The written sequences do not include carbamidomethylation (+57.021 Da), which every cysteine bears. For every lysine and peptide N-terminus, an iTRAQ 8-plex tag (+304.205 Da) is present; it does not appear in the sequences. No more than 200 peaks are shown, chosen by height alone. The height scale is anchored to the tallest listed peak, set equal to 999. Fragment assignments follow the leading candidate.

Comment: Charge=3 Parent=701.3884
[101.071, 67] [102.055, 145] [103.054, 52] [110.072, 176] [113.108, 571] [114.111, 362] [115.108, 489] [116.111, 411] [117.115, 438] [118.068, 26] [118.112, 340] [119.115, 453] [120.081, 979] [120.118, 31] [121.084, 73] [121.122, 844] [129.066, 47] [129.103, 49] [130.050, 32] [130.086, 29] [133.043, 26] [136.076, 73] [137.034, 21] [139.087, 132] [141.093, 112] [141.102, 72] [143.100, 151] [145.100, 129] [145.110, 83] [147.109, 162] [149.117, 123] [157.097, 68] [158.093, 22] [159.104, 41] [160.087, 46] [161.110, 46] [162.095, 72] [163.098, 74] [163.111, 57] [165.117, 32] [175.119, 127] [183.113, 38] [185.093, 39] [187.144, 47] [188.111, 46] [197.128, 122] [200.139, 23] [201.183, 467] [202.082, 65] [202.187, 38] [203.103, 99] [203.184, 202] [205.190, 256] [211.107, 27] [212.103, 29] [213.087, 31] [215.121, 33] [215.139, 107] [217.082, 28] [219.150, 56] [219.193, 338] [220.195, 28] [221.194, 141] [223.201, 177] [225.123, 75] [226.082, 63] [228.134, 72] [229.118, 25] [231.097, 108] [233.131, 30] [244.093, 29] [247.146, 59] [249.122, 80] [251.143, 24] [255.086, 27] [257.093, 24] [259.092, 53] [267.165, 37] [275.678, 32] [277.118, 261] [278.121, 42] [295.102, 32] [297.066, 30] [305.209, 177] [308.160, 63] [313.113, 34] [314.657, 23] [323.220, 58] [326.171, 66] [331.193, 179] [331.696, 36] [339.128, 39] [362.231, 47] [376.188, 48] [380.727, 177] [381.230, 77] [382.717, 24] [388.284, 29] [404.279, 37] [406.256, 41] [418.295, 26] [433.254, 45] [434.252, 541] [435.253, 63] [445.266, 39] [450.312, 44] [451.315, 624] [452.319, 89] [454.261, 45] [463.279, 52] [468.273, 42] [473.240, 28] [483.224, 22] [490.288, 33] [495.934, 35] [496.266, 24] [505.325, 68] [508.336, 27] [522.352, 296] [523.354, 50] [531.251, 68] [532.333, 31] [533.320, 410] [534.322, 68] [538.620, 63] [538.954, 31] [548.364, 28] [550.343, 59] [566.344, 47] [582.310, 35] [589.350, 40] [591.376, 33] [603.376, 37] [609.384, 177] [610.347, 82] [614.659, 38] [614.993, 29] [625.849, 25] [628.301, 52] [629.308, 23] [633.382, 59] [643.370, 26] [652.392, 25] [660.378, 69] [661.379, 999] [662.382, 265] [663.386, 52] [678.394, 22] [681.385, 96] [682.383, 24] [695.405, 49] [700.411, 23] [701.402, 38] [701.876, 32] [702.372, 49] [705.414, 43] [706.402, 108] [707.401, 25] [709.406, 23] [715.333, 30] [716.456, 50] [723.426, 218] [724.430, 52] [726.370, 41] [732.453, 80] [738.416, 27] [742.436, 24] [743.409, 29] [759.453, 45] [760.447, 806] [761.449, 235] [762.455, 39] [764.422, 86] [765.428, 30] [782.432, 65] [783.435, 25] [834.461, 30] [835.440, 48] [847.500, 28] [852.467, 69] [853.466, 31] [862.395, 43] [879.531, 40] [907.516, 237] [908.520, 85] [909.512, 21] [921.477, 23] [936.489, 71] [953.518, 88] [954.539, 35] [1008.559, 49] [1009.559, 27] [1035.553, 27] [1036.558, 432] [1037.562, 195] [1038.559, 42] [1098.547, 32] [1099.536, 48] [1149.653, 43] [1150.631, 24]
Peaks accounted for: 451.315 [y1]; 522.352 [y2]; 609.384 [y3]; 723.426 [y4]; 852.467 [y5]; 953.518 [y6]; 434.252 [b1]; 533.320 [b2]; 661.379 [b3]; 760.447 [b4]; 907.516 [b5]; 1036.558 [b6]; 591.376 [y3-H2O]; 705.414 [y4-H2O]; 706.402 [y4-NH3]; 834.461 [y5-H2O]; 835.440 [y5-NH3]; 936.489 [y6-NH3]; 643.370 [b3-H2O]; 742.436 [b4-H2O]; 406.256 [a1]; 505.325 [a2]; 633.382 [a3]; 732.453 [a4]; 1008.559 [a6]; 187.144 [internal IT-CO]; 197.128 [internal IT-H2O]; 200.139 [internal VQ-CO]; 202.082 [internal NS]; 203.103 [internal TE-CO]; 213.087 [internal TE-H2O]; 215.139 [internal IT]; 226.082 [internal EN-H2O]; 228.134 [internal VQ]; 231.097 [internal TE]; 244.093 [internal EN]; 249.122 [internal FE-CO]; 277.118 [internal FE]; 376.188 [internal VFE]; 101.071 [Imm-Q]; 102.055 [Imm-E]; 305.209 [cleaved tag]; 113.108 [tag reporter]; 114.111 [tag reporter]; 115.108 [tag reporter]; 116.111 [tag reporter]; 117.115 [tag reporter]; 118.112 [tag reporter]; 119.115 [tag reporter]; 120.118 [tag reporter]; 121.122 [tag reporter]; 278.121 [internal FE isotope]; 435.253 [b1 isotope]; 452.319 [y1 isotope]; 523.354 [y2 isotope]; 534.322 [b2 isotope]; 662.382 [b3 isotope]; 663.386 [b3 2nd isotope]; 707.401 [y4-NH3 isotope]; 724.430 [y4 isotope]; 761.449 [b4 isotope]; 762.455 [b4 2nd isotope]; 853.466 [y5 isotope]; 908.520 [b5 isotope]; 1009.559 [a6 isotope]; 1037.562 [b6 isotope]; 1038.559 [b6 2nd isotope]
Interpretation: EVQVFEITENSAK, 99%
Precursor error: -3.9 ppm
Share of listed intensity explained: 59%
Bond coverage: 12 of 12
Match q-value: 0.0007
Measured neutral mass: 2101.143 Da
Order not shown by the fragments: none

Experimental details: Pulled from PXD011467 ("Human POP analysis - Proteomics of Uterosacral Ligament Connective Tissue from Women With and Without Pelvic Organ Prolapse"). This one is from Homo sapiens. Proteolytic enzyme: trypsin. The measurements were made on Q Exactive.